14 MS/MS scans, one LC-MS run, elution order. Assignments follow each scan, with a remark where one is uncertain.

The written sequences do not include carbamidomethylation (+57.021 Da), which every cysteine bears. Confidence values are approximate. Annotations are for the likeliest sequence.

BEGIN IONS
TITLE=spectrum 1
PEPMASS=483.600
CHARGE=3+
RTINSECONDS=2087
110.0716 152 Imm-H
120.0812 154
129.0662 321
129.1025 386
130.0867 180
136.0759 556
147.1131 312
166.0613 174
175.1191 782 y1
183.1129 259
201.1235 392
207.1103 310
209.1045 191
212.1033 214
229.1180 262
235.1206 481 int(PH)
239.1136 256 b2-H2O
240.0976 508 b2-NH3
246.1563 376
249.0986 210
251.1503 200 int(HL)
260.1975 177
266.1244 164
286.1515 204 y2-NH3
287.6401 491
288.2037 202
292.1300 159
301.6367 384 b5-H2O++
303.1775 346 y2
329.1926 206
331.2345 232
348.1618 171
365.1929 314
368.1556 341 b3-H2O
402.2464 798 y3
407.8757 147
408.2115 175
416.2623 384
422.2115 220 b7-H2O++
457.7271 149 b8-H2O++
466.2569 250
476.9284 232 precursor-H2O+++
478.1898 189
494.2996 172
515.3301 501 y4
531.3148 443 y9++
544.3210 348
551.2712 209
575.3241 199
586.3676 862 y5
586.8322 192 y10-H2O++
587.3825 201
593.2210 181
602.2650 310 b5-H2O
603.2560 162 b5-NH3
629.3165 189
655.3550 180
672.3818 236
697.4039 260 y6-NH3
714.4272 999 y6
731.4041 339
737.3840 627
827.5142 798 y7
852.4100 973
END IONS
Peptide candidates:
- QQEPHLQALVQR as its M+2 isotope (secure, 99%)
Calculated mass: 1445.7739 Da; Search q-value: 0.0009

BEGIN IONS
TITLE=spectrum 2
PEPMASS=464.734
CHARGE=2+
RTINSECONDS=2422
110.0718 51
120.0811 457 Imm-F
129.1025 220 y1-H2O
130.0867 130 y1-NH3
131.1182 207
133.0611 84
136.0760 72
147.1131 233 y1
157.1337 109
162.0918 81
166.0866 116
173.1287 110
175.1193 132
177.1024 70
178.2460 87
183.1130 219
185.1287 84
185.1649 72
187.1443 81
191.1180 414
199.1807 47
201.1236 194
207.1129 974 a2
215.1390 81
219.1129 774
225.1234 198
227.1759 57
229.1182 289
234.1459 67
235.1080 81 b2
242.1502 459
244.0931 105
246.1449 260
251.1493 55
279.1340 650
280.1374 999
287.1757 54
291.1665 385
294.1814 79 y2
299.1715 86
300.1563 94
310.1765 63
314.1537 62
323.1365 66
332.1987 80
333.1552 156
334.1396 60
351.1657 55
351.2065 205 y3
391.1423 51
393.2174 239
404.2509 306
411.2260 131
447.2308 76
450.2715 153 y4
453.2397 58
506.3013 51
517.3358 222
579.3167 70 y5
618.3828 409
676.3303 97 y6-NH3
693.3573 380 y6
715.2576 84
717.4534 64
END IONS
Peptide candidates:
- SFNEVGFK as its M+1 isotope (probable, 95%)
Calculated mass: 926.4498 Da; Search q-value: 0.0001

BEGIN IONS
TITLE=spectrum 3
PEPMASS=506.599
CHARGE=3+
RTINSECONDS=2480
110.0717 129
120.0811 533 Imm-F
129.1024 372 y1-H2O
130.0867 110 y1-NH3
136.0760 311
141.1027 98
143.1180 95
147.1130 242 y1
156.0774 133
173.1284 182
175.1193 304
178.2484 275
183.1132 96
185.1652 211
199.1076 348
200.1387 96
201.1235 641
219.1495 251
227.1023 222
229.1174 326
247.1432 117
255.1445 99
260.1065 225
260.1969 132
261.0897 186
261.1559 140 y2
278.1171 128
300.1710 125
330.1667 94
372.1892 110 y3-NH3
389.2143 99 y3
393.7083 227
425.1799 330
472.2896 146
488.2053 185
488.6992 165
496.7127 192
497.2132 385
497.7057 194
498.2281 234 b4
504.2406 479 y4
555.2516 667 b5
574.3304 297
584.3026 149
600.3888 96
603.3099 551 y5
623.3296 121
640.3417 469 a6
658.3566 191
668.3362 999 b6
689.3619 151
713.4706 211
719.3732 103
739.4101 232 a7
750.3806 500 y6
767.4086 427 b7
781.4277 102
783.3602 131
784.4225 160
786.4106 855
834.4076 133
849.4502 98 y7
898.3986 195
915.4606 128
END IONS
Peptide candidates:
- RPEDGIVFVDQNK as its M+1 isotope (secure, 99%)
Calculated mass: 1515.7682 Da; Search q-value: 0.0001

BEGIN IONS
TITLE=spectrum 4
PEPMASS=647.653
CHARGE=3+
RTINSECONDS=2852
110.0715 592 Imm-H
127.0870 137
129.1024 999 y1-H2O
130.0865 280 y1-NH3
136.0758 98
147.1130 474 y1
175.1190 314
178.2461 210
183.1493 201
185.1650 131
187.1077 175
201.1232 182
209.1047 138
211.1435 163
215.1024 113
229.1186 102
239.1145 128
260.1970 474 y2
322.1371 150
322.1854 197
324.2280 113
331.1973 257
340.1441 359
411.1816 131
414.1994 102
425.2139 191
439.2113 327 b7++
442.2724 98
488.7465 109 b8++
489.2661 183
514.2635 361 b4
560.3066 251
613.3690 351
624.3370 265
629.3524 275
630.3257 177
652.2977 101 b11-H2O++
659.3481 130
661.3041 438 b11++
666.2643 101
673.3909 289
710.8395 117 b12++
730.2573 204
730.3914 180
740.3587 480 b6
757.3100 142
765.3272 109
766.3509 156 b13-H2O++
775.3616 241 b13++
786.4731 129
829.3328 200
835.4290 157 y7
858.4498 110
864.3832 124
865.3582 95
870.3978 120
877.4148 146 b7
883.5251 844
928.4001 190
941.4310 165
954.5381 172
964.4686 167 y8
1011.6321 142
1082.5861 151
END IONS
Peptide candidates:
- EIRDPEHVETDVEMIK as its M+1 isotope (secure, 99%)
Calculated mass: 1938.9357 Da; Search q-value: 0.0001

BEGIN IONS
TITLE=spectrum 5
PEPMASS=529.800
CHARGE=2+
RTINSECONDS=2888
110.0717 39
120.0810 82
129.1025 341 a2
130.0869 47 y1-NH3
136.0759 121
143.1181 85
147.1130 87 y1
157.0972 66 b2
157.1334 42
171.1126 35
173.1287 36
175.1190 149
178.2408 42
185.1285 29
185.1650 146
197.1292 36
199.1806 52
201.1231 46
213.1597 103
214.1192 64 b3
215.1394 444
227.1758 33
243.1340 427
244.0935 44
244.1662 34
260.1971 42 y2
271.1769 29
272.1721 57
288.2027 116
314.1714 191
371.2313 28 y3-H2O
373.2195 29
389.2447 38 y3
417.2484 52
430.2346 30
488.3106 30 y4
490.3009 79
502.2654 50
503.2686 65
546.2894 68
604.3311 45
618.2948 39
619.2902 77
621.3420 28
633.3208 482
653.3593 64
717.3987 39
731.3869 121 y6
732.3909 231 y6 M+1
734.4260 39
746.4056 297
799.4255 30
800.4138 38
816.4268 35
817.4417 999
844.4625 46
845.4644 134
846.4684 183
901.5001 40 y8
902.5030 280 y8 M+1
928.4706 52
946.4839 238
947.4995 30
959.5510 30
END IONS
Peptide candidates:
- GVGLNEVELK as its M+1 isotope (probable, 90%)
Calculated mass: 1056.5815 Da; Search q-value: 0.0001

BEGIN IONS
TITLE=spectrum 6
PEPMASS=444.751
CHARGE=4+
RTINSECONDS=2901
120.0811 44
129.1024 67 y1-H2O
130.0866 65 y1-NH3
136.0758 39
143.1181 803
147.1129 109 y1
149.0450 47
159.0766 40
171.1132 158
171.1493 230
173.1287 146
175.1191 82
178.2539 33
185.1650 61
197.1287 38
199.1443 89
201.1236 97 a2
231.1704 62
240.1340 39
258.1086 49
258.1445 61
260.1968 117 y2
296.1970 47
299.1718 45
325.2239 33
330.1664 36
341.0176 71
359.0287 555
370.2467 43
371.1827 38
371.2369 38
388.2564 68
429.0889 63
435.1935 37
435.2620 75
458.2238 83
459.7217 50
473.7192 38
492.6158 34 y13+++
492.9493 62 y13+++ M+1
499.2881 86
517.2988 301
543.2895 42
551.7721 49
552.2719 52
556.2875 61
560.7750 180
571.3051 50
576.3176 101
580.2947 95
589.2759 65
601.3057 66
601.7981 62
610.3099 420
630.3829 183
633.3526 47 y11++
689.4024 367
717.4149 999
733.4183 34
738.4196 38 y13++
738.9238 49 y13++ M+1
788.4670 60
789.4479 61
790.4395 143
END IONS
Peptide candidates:
- LDAPLHRPDSVNSLLK as its M+1 isotope (uncertain, 45%)
- IDALYELVTQIAGELK (outside chance, 25%)

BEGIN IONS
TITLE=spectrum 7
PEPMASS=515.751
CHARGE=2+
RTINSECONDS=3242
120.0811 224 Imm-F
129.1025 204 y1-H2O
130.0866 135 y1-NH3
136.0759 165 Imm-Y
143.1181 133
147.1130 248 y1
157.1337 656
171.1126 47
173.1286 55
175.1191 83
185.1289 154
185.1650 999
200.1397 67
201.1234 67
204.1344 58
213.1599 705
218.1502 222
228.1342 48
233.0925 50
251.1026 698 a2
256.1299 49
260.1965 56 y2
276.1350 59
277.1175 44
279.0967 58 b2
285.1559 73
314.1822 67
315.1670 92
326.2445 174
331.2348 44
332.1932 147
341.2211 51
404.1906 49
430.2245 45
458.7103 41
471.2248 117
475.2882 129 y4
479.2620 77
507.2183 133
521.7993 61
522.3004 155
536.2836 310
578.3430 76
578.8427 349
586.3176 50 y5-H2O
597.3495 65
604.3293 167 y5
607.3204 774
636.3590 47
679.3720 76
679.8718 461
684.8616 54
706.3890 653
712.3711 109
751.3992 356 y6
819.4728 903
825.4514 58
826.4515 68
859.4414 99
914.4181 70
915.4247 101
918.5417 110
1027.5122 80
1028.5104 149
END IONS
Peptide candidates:
- DYFETNLK as its M+1 isotope (probable, 90%)
Calculated mass: 1028.4815 Da; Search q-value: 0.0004

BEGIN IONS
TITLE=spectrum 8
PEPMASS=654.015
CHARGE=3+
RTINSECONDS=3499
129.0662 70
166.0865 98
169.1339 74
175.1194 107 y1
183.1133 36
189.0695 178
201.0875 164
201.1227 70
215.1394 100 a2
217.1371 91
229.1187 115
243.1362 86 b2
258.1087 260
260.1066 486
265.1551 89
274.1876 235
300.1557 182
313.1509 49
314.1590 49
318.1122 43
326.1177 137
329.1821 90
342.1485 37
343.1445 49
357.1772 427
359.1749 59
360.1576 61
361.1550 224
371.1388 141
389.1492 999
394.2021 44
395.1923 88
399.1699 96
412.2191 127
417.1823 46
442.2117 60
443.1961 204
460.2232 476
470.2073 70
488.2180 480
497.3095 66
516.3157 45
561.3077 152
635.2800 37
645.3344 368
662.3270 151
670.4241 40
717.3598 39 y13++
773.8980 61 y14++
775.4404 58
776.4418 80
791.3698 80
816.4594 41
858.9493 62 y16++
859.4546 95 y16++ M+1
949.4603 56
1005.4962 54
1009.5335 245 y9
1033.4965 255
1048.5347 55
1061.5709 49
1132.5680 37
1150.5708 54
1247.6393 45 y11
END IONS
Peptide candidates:
- IEAVIDATHPYATTITSR as its M+1 isotope (uncertain, 45%)

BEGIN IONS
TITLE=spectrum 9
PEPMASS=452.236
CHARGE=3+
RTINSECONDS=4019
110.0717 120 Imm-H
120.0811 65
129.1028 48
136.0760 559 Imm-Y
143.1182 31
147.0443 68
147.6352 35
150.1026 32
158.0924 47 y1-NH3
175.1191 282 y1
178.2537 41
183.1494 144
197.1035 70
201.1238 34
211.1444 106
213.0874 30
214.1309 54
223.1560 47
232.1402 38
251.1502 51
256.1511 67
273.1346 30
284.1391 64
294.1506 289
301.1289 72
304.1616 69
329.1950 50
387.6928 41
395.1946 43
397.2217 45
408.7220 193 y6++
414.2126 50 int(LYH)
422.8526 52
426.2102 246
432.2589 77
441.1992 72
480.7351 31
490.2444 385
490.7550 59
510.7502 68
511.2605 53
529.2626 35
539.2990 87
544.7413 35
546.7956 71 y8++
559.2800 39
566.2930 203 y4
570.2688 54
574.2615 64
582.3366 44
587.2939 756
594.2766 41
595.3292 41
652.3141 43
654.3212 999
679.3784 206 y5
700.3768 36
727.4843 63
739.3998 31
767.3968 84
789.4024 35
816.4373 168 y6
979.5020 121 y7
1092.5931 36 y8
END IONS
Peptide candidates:
- YPLYHIDLYR as its M+2 isotope (probable, 90%)
Calculated mass: 1351.6925 Da; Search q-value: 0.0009

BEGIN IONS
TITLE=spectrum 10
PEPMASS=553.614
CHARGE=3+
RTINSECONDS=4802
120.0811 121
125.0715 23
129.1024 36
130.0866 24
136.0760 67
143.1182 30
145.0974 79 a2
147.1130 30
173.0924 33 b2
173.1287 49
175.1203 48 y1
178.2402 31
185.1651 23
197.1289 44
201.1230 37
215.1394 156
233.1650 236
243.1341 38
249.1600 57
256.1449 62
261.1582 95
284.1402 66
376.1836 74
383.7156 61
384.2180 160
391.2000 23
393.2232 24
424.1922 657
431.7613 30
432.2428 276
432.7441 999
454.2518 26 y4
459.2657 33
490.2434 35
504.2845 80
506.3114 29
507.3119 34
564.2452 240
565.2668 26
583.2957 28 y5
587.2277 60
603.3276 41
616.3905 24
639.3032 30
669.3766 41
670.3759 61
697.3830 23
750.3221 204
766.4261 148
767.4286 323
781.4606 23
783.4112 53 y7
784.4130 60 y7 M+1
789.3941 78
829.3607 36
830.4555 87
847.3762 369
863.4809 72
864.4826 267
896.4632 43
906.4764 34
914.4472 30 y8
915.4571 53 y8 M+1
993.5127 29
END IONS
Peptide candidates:
- TASIEELMSLEAHAR as its M+1 isotope (uncertain, 60%)

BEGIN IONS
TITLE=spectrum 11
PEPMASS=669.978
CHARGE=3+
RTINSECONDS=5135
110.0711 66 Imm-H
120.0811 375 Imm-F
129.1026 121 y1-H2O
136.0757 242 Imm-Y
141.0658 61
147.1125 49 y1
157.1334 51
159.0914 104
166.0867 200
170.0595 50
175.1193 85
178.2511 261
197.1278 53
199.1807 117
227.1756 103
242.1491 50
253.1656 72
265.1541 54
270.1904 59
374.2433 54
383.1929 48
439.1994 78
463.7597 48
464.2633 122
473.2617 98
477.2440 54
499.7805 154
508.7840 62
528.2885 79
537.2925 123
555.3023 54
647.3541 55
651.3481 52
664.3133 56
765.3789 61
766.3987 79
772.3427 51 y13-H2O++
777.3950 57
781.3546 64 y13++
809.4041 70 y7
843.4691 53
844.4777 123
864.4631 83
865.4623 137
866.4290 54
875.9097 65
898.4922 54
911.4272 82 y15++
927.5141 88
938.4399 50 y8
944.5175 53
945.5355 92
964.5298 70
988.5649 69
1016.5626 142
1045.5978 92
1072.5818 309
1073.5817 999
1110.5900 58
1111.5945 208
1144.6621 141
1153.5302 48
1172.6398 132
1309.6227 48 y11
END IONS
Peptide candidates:
- ADFIN(+0.98)HEEIEGYLEEAK (uncertain, 55%)

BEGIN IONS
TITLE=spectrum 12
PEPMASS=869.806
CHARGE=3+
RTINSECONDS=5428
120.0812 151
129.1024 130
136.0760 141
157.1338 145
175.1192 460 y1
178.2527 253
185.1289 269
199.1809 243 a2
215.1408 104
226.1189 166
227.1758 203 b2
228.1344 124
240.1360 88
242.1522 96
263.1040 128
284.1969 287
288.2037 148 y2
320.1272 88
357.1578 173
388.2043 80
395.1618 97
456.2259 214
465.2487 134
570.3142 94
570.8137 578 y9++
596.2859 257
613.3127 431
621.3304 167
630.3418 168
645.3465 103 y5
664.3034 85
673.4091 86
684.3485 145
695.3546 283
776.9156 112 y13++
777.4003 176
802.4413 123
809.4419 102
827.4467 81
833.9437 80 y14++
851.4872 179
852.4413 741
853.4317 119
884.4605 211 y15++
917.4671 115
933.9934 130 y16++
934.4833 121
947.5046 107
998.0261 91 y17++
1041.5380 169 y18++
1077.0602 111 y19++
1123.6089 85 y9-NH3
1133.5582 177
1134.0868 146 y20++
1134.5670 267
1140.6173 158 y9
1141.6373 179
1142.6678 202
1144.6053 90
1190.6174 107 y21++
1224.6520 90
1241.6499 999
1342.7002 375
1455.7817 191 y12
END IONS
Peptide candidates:
- LLLNASQVTNPSIDPLREPMELR as its M+1 isotope (secure, 99%)
Calculated mass: 2605.3898 Da; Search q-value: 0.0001

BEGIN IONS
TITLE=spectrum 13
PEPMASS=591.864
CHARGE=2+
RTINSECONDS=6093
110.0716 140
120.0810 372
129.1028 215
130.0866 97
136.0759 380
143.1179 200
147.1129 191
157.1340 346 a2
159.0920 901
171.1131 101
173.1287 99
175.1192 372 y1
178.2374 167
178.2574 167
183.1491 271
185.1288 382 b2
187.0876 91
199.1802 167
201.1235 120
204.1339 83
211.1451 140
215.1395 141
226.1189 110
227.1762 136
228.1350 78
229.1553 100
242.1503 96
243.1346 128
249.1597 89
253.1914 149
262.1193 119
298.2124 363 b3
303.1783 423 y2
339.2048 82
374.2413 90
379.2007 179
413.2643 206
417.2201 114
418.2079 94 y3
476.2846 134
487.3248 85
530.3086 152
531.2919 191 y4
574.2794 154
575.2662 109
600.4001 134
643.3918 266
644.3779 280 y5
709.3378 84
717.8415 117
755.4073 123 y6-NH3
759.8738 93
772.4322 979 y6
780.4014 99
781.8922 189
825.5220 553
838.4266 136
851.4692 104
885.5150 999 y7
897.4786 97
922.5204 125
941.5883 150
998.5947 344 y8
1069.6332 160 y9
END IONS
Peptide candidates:
- LAILQLLN(+0.98)QR (probable, 95%)
Calculated mass: 1181.7132 Da; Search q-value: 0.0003

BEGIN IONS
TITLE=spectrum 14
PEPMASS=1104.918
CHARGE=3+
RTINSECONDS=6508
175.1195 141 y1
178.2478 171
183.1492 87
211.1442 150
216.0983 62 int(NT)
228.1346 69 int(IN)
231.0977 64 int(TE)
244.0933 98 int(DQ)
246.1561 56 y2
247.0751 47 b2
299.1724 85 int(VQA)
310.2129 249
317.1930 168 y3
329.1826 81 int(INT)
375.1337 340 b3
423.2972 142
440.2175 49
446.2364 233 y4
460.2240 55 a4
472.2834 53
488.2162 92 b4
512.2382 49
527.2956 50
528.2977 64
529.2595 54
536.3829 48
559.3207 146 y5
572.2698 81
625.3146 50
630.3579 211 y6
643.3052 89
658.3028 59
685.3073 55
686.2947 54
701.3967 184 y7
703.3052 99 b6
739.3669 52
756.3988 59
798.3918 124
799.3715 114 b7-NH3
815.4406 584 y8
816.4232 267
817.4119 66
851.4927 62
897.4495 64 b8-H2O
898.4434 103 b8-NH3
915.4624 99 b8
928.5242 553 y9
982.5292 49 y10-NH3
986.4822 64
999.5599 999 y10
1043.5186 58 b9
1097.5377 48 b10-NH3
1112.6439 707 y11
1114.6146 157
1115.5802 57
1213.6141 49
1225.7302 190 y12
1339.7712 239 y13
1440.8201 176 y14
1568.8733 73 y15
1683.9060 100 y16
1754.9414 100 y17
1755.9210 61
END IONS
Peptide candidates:
- MDQINTLVQAVTEIADQTNLLALNAAIEAAR as its M+2 isotope (secure, 99%)
Calculated mass: 3309.7239 Da; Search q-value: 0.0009

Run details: Species sampled: Moorella thermoacetica ATCC 39073. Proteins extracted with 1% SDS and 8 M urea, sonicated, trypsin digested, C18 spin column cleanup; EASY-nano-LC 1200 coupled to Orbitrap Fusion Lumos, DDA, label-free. Experimental condition: strain: ATCC 39073. enzyme=trypsin. Mass spectrometer: Orbitrap Fusion Lumos. Fragmentation method: HCD.